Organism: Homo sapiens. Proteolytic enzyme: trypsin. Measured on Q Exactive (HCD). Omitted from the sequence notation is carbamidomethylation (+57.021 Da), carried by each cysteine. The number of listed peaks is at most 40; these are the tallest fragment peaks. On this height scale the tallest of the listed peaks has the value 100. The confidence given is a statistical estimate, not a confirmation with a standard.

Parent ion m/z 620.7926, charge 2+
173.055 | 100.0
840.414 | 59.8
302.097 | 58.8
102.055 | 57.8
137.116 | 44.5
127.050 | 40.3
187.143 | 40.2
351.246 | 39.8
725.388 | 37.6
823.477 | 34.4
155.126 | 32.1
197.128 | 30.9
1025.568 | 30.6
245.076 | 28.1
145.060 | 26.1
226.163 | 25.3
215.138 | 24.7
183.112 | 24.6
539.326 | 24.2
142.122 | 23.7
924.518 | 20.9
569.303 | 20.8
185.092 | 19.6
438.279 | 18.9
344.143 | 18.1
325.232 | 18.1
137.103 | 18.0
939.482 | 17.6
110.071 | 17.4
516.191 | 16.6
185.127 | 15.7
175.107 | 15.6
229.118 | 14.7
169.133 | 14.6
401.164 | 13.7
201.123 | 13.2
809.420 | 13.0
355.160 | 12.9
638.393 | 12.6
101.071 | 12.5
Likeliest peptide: GDEVDGVDEVAK(+8)
Certainty: high
Other candidates: none
Modified residues: a heavy SILAC label on K12
Precursor mass error: -0.3 ppm
Bond coverage: 8 of 11
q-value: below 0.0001
Stretches of unproven order: G1-D2, G6-V7, D8-E9
Annotation: imm. E = 102.055; y(1)-18 = 137.116; a(2) = 145.060; y(1) = 155.126; b(2) = 173.055; y(2) = 226.163; b(3) = 302.097; y(3) = 325.232; internal DEV = 344.143; b(4) = 401.164; b(5) = 516.191; y(5) = 569.303; y(7) = 725.388; y(8) = 840.414; y(9) = 939.482